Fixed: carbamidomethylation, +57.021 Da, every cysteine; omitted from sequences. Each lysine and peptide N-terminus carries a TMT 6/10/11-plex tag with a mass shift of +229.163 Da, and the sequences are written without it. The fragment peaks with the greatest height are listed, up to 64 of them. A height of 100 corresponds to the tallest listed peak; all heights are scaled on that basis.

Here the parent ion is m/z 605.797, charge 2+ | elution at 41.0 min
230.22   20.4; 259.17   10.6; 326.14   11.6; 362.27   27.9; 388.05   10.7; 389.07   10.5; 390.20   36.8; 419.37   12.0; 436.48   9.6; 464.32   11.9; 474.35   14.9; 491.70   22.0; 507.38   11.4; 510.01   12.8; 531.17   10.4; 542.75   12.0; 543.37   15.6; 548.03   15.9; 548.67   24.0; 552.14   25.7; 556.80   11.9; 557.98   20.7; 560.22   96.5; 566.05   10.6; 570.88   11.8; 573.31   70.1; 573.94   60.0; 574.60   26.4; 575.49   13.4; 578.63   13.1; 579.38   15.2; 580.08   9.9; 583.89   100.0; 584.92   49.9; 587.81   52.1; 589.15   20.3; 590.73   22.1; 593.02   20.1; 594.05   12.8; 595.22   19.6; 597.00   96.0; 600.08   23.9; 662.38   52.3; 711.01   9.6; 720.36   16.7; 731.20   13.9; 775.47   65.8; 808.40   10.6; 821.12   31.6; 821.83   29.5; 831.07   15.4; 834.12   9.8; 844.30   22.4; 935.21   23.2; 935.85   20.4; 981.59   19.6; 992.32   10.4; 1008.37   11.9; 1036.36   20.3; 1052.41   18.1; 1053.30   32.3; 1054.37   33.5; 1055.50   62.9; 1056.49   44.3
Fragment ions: 720.36 y6, 821.12 y7 +T, 390.20 b1 +C, 662.38 b4 +TGN, 775.47 b5 +L, 1036.36 b7 +CT, 259.17 y2-NH3, 362.27 a1, 597.00 prec-H2O++
Peptide call: CTGNLCTR
Probability: 0.99
Elemental formula: C44[13C]4H84N15[15N]O16S2; Calculated monoisotopic mass: 1209.5797 Da; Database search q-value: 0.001; Source protein: Vacuolar protein sorting-associated protein 29 (PAPYR_1589, A0ABQ8URZ9); Position in protein: 42-49; Taxon: Paratrimastix pyriformis; Cleavage: one end was not made by the enzyme

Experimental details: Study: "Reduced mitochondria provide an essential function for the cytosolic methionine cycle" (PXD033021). Derived from Paratrimastix pyriformis. Sample details: material: cells; tmt channels: differential centrifugation subcellular fractions (LOPIT). Proteolytic enzyme: trypsin. Spectra were recorded on Orbitrap Fusion using CID fragmentation. Expect fragment mass errors of up to 0.5 m/z.